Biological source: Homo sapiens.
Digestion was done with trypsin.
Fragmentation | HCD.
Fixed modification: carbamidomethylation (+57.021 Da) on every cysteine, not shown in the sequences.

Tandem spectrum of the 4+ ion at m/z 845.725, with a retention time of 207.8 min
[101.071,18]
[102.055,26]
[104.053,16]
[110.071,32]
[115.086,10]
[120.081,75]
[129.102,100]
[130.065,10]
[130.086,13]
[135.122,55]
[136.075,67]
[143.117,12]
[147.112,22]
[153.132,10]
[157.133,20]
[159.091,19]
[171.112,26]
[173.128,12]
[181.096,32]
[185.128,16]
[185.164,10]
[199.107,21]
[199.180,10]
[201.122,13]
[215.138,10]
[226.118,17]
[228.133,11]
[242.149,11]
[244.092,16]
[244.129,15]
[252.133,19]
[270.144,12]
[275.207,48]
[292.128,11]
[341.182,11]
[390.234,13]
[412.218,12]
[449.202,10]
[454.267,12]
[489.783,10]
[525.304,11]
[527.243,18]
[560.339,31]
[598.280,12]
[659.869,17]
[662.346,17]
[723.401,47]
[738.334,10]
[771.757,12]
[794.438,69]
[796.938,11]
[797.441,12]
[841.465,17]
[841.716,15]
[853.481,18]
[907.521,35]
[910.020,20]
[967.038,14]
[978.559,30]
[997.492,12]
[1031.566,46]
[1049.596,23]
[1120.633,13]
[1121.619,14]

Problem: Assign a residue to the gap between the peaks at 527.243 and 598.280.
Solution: Gap: 71.037 | Match: alanine (A) | Residue mass: 71.037

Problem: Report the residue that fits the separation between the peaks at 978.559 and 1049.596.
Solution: The residue matching the gap of 71.037 is alanine (A), residue mass 71.037.

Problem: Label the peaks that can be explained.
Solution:
m/z 147.112: y1
m/z 275.207: y2
m/z 390.234: y3
m/z 560.339: y5
m/z 723.401: y6
m/z 794.438: y7
m/z 907.521: y8
m/z 454.267: y8²⁺
m/z 978.559: y9
m/z 489.783: y9²⁺
m/z 1049.596: y10
m/z 525.304: y10²⁺
m/z 1120.633: y11
m/z 659.869: y13²⁺
m/z 412.218: b4
m/z 527.243: b5
m/z 598.280: b6
m/z 997.492: b11
m/z 662.346: b14²⁺
m/z 796.938: b16²⁺
m/z 853.481: b17²⁺
m/z 910.020: b18²⁺
m/z 967.038: b19²⁺
m/z 1031.566: b20²⁺
m/z 129.102: y1-H2O
m/z 130.086: y1-NH3
m/z 738.334: b8-H2O
m/z 1121.619: b22-H2O²⁺
m/z 841.465: precursor-NH3⁴⁺
m/z 143.117: internal GL-CO
m/z 157.133: internal IA-CO
m/z 171.112: internal GL
m/z 181.096: internal PT-H2O
m/z 185.128: internal IA
m/z 199.107: internal PT
m/z 215.138: internal TI
m/z 228.133: internal LN
m/z 242.149: internal IAG
m/z 244.092: internal NE
m/z 244.129: internal KD
m/z 252.133: internal PTA-H2O
m/z 270.144: internal PTA
m/z 292.128: internal AYG
m/z 341.182: internal PTAA
m/z 449.202: internal YGLD
m/z 101.071: immonium Q
m/z 102.055: immonium E
m/z 136.075: immonium Y
m/z 797.441: b16²⁺ isotope
m/z 841.716: precursor-NH3⁴⁺ isotope

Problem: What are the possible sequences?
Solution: [-17.0265]-QATKDAGTIAGLNVLRIINEPTAAAIAYGLDKK 0.90

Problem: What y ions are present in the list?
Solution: y1, y2, y3, y5, y6, y7, y8, y9, y10, y11 and y13.

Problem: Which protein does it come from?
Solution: Heat shock cognate 71 kDa protein (HSPA8, P11142), residues 156 to 188.

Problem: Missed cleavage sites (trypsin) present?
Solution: Yes, 3: after K4, R16 and K32.

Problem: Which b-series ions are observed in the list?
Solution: b4, b5, b6, b11, b14, b16, b17, b18, b19 and b20.